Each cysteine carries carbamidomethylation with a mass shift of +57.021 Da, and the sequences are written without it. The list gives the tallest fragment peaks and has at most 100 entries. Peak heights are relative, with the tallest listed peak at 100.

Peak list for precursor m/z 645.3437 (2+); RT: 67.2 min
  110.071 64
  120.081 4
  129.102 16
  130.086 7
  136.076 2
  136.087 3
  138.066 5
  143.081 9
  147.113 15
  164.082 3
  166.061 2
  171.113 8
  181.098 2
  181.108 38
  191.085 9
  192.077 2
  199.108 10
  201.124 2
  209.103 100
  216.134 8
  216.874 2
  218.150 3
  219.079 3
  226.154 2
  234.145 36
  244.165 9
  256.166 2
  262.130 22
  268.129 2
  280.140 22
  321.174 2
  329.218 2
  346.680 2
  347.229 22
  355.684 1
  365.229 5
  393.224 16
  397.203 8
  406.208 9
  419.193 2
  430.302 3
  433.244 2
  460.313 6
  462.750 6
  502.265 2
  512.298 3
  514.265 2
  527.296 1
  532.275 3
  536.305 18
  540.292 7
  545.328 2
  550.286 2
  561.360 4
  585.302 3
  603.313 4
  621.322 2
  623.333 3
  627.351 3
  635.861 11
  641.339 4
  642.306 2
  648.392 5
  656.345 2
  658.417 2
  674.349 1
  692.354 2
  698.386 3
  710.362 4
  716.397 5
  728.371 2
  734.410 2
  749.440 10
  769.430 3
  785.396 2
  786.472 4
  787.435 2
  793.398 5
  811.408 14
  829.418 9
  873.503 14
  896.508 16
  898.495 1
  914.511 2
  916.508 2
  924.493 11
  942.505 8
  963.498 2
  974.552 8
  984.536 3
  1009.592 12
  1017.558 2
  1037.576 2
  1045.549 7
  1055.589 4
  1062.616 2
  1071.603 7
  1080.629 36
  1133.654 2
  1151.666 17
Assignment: SMPTSGAIDLVAK 90%
Modifications: none; Elemental formula: C55H96N14O19S; Precursor mass error: +2.4 ppm; Bonds covered: 10 of 12; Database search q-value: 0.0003; Organism: Phaffia rhodozyma; Stretches of unproven order: S1-M2, L10-V11
Interpreted peaks: y11^2 (536.305); y1-H2O (129.102); y1 (147.113); y9 (873.503); a2 (191.085); y10 (974.552); y1-NH3 (130.086); y11 (1071.603); y7^2 (365.229); y8 (786.472); y2 (218.150); b2 (219.079); y4 (430.302); y6 (658.417); y2-NH3 (201.124); y5 (545.328); y11-H2O^2 (527.296)
Another precursor seems to contribute: HAALFTSTILSK, charge 2, m/z 644.87; its peaks: b2 (209.103); y2 (234.145); b3 (280.140); y3 (347.229); b4 (393.224); y4 (460.313); b5 (540.292); y5 (561.360); b6 (641.339); y6 (648.392); b7 (728.371); y7 (749.440); b8 (829.418); y8 (896.508); b9 (942.505); y9 (1009.592); b10 (1055.589); y10 (1080.629); y11 (1151.666)

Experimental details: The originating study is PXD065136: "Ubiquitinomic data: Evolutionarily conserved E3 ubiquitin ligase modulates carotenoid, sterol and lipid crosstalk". The sample originates from Phaffia rhodozyma. Sample details: strain: CBS 6938; material: cells; time: 12 h culture; extract: K-ε-GG ubiquitin remnant peptide enrichment. Digestion was done with trypsin. Mass spectrometer: Q Exactive HF-X. Fragmentation method: HCD.